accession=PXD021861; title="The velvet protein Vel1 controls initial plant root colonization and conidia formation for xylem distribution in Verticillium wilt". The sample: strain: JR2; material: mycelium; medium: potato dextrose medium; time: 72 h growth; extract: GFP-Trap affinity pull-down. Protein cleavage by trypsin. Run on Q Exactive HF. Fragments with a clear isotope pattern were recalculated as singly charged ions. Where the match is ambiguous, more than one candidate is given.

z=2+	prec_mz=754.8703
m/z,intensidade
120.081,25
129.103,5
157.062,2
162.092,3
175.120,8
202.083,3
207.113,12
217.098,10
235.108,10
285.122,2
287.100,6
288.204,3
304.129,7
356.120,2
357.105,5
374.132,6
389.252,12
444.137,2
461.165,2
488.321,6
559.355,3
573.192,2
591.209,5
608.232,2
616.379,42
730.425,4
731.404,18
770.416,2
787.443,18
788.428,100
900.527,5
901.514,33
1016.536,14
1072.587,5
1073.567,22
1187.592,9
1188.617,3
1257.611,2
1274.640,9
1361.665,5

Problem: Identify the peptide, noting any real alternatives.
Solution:
* FSSNGDIGN[Deamidated]GAVTLR (0.98)

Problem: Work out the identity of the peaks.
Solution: Imm-F 120.081, y1 175.120, int(SN) 202.083, a2 207.113, b2-H2O 217.098, b2 235.108, int(NGD) 287.100, y2 288.204, b3-H2O 304.129, int(SNGD) 374.132, y3 389.252, y4 488.321, y5 559.355, b6-NH3 591.209, b6 608.232, y6 616.379, y7 731.404, y8-H2O 770.416, y8 788.428, y9 901.514, y10 1016.536, y11 1073.567, y12 1187.592, y13-NH3 1257.611, y13 1274.640, y14 1361.665

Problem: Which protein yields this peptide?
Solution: DNA sliding clamp PCNA (VDGE_04316, A0A444S3J5), residues 789 to 803 (other genes whose proteins hold it: 1).